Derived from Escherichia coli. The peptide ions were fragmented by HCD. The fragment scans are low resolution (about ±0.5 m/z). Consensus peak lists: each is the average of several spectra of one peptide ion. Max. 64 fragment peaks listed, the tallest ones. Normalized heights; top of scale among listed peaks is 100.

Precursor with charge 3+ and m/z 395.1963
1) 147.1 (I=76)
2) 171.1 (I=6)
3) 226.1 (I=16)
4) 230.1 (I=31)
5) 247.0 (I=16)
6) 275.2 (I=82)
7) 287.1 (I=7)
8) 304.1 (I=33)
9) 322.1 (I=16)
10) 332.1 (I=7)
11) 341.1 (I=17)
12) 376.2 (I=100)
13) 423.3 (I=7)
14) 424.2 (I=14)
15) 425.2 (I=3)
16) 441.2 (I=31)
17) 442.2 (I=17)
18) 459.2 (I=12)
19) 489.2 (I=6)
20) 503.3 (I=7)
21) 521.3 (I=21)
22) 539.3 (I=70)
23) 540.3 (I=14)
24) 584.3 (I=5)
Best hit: KDNTWYTGAK
Posterior probability: 99%
Next best: none found
Mods: none
Explained intensity: 76%
Source protein: Outer membrane protein A (ompA, P0A910)
Position in protein: 24-33
Organism: Escherichia coli
Identified fragments: y4 at 376.2, y3 at 275.2, y1 at 147.1, y5 at 539.3, b4^2 at 230.1, b4-H2O at 441.2, y5-H2O at 521.3, b3-NH3 at 341.1, b2-H2O at 226.1, y5 iso1 at 540.3, b4 at 459.2